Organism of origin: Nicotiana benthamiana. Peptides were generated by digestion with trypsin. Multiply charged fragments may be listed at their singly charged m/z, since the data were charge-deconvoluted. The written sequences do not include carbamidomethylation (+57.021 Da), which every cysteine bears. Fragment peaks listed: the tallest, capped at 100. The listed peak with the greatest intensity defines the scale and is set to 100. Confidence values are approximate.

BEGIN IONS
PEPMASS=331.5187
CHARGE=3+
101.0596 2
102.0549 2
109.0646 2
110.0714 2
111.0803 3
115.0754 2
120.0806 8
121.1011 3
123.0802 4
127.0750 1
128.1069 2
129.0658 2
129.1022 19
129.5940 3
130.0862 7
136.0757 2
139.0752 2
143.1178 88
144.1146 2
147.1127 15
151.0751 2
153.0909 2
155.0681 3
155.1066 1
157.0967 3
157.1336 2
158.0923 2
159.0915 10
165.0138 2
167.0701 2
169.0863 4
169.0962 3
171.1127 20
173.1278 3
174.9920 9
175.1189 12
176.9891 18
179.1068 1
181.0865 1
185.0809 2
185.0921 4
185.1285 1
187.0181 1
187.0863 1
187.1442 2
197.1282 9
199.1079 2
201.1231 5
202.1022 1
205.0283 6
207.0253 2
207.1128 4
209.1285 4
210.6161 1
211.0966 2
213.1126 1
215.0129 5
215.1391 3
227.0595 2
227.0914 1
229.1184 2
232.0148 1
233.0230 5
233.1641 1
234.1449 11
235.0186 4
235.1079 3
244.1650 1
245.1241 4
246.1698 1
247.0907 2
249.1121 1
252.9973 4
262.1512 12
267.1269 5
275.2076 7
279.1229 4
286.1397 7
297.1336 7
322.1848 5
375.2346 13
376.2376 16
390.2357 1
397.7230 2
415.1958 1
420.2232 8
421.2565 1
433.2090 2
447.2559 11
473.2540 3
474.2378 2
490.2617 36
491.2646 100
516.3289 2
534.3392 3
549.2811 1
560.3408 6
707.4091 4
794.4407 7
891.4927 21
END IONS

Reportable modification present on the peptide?
No modification to report.

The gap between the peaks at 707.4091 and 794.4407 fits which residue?
A difference of 87.0316 is observed; it matches serine (S), residue mass 87.0320.

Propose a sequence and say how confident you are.
TPSFIGDKK - 99%

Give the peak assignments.
imm F 120.0806
y1-H2O 129.1022
y2-NH3 2+ 129.5940
y1-NH3 130.0862
y1 147.1127
a2 171.1127
b2 199.1079
y2 275.2076
b3 286.1397
y3 390.2357
y7 2+ 397.7230
b4-H2O 415.1958
b4 433.2090
y4 447.2559
y5 560.3408
y6 707.4091
y7 794.4407
y8 891.4927

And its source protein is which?
Apoptosis inhibitor 5-like isoform X1 (LOC104229394, A0A1U7WP33, Nicotiana sylvestris), residues 466 to 474; number of other genes with the same peptide: 2.

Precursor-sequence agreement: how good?
The calculated value is m/z 331.5186, and the resulting error is +0.4 ppm.

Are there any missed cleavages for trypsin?
1, namely after K8.